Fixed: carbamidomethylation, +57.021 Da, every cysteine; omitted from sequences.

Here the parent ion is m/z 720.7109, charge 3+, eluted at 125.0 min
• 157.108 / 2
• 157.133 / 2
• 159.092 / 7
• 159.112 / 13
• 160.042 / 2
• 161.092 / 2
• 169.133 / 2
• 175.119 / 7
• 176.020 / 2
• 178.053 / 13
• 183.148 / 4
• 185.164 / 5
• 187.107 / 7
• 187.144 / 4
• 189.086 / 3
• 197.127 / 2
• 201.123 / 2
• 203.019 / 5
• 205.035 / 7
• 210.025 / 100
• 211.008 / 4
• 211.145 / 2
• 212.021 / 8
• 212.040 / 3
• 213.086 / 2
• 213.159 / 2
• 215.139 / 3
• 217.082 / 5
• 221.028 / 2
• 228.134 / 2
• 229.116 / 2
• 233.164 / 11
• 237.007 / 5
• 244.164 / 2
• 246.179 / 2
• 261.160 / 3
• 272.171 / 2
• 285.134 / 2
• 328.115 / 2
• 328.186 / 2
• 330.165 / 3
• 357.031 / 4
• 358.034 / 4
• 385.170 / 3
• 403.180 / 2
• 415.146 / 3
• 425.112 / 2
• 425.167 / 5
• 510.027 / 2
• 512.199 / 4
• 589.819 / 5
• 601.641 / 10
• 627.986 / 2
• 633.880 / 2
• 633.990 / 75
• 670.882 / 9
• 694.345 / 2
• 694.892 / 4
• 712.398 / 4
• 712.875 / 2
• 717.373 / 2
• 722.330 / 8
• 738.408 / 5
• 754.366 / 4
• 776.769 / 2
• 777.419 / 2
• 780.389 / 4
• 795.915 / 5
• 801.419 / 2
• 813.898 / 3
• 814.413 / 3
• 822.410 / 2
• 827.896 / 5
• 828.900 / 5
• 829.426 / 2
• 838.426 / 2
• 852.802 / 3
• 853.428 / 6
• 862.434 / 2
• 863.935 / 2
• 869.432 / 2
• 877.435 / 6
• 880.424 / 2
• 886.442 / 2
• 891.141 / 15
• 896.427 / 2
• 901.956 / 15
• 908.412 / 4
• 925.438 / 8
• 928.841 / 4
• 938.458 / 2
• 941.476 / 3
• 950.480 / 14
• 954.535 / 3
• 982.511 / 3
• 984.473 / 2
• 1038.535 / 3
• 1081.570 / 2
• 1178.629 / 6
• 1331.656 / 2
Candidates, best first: {"LFPPDDSPLPVSSRVCFVK": 0.99}
PTMs: only the fixed ones; Elemental formula: C99H154N24O28S; Monoisotopic mass: 2159.1085 Da; Bonds covered: 11 of 18; Order not shown by the fragments: L1-F2, P8-L9, S12-C16, V18-K19
Fragment matches:
y3^2: 197.127
a2: 233.164
y2: 246.179
b2: 261.160
y10^2: 589.819
y16^3: 601.641
y17^3: 633.990
y12^2: 694.892
y13^2: 738.408
y14^2: 795.915
y15^2: 853.428
y16^2: 901.956
y17-H2O^2: 941.476
y17^2: 950.480
y8: 982.511
y9: 1081.570

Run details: Organisms in this study: Homo sapiens and Mus musculus. The proteins had been digested by trypsin. Data were collected on Q Exactive.